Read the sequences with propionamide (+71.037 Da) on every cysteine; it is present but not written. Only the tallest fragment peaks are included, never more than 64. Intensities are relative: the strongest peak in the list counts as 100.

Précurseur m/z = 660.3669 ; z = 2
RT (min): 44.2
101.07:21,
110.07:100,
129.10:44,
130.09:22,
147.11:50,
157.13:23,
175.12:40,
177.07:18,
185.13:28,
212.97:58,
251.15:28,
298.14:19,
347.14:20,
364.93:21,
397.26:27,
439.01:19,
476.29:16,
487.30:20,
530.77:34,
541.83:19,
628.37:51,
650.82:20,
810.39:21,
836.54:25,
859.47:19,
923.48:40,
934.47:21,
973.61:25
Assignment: M[+15.9949]AQHNVLLHLK 0.99
Elemental formula: C58H98N18O15S; Intensity explained: 62%; Bonds covered: 6 of 10; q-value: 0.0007; Observed mass: 1318.719 Da
Identified fragments:
101.07:21 immonium Q,
110.07:100 immonium H,
129.10:44 y1-H2O,
130.09:22 y1-NH3,
147.11:50 y1,
157.13:23 unassigned,
175.12:40 unassigned,
177.07:18 unassigned,
185.13:28 unassigned,
212.97:58 unassigned,
251.15:28 internal-LH,
298.14:19 unassigned,
347.14:20 b3,
364.93:21 unassigned,
397.26:27 y3,
439.01:19 unassigned,
476.29:16 unassigned,
487.30:20 y8^2,
530.77:34 b9^2,
541.83:19 unassigned,
628.37:51 prec-CH4SO^2,
650.82:20 unassigned,
810.39:21 b7,
836.54:25 y7,
859.47:19 unassigned,
923.48:40 b8,
934.47:21 unassigned,
973.61:25 y8

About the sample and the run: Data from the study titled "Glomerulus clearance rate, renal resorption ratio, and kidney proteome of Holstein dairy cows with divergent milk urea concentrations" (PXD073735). The material is from Bos taurus. The sample: strain: German Holstein; material: kidney cortex and medulla; medium: total mixed ration, 15% crude protein. Digest: trypsin. Data acquired on Q Exactive HF.